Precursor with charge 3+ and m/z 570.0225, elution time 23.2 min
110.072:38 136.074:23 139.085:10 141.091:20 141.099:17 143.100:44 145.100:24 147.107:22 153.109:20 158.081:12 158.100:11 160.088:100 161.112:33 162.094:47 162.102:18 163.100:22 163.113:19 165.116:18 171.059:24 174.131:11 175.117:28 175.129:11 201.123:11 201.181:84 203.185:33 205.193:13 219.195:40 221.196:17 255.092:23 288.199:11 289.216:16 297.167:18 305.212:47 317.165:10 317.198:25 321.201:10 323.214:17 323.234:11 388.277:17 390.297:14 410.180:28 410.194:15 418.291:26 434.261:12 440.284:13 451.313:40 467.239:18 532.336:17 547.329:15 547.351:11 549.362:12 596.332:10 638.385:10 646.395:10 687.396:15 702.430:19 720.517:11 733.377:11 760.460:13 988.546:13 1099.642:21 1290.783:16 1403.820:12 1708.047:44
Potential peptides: {"[iTRAQ8plex]-IEVNVELRK[iTRAQ8plex]": 0.90}
PTMs: an iTRAQ 8-plex tag on the N-terminus and an iTRAQ 8-plex tag on K9
Chemical formula: C62[13C]14H134N20[15N]2O21
Error: -2.8 ppm
Source protein: Importin subunit alpha-1 (Kpna2, P52293)
Organism: Mus musculus
Precursor neutral mass: 1707.046 Da
Identified fragments: precursor (1708.05), y1 (451.31), b1 (418.29), y8 (1290.78), b2 (547.33), a1 (390.30), b6 (988.55), b4 (760.46), y3 (720.52), b3 (646.40)

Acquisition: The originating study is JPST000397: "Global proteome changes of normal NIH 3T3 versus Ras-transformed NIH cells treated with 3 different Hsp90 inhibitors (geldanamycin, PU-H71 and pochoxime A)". Sample source (organism): Mus musculus. Sample conditions: material: cultured fibroblast cells; time: 24 h treatment; medium: DMEM with 10% fetal bovine serum; mixed in run: normal NIH-3T3 and Ras-transformed NIH-3T3 cells treated with vehicle (DMSO), geldanamycin, PU-H71 or pochoxime A. The peptides result from digestion with trypsin. Data were collected on TripleTOF 5600.